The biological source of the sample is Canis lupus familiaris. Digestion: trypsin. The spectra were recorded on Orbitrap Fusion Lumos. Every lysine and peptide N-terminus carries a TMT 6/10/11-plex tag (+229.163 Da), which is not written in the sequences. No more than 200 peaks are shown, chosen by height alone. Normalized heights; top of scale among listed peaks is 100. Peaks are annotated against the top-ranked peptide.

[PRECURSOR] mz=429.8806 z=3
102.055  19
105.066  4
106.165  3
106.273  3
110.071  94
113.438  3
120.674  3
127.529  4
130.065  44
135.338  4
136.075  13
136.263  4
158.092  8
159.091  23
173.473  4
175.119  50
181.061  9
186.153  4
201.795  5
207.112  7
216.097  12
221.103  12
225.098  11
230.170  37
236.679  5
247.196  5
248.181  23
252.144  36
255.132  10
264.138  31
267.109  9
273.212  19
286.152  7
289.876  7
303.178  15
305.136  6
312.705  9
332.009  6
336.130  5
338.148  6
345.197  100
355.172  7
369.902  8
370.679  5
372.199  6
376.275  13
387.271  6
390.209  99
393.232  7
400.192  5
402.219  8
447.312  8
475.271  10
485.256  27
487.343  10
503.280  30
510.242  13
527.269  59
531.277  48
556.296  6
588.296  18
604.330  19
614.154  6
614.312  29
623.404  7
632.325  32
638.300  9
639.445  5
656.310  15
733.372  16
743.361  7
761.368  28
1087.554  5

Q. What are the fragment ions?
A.
  175.119 y1
  303.178 y2
  390.209 y3
  527.269 y4
  264.138 y4^2
  656.310 y5
  345.197 b1
  531.277 b2
  632.325 b3
  761.368 b4
  158.092 y1-17
  286.152 y2-17
  372.199 y3-18
  510.242 y4-17
  255.132 y4-18^2
  638.300 y5-18
  614.312 b3-18
  743.361 b4-18
  503.280 a2
  604.330 a3
  733.372 a4
  216.097 SQ internal
  225.098 HS internal
  267.109 EH internal
  102.055 imm(E)
  110.071 imm(H)
  159.091 imm(W)
  230.170 intact tag

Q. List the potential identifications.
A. {"DWTEHSQR": 0.99}

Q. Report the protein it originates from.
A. Scaffold attachment factor B2 (SAFB2, A0A8C0PC21), residues 847 to 854.

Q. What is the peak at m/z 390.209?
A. At m/z 390.209: y3, corresponding to the last 3 residues (SQR), charge 1+.